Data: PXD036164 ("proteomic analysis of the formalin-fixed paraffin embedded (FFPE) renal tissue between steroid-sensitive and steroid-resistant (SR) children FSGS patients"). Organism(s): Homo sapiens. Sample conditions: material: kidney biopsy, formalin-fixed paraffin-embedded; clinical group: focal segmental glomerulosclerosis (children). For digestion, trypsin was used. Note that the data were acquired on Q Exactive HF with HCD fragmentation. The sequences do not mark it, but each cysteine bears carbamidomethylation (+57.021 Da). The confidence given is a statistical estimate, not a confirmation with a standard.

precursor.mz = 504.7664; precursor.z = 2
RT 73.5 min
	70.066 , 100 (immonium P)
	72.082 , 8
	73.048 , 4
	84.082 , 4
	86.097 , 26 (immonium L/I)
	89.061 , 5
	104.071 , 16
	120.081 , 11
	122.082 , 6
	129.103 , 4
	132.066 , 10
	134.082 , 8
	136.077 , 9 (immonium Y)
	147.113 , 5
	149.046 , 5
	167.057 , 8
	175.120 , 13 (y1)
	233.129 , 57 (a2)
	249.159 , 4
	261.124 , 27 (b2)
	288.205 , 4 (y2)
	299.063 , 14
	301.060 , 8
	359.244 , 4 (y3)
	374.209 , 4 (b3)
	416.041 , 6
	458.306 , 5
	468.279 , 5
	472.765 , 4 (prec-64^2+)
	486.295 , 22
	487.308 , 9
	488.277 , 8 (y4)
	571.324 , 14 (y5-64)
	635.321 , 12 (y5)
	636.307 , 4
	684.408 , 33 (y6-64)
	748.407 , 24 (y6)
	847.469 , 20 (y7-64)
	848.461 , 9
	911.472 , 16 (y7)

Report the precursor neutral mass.
1007.518 Da. Working: subtract the proton mass 1.00728 from the m/z, then multiply by 2.

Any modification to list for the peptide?
Affirmative: oxidation on M4.

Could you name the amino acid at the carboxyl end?
Arginine (R).

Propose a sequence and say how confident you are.
* PYLM(ox)EAIR - 0.99

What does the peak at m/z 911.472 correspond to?
That's y7 at m/z 911.472, in other words the last 7 residues (YLMEAIR), charge 1+.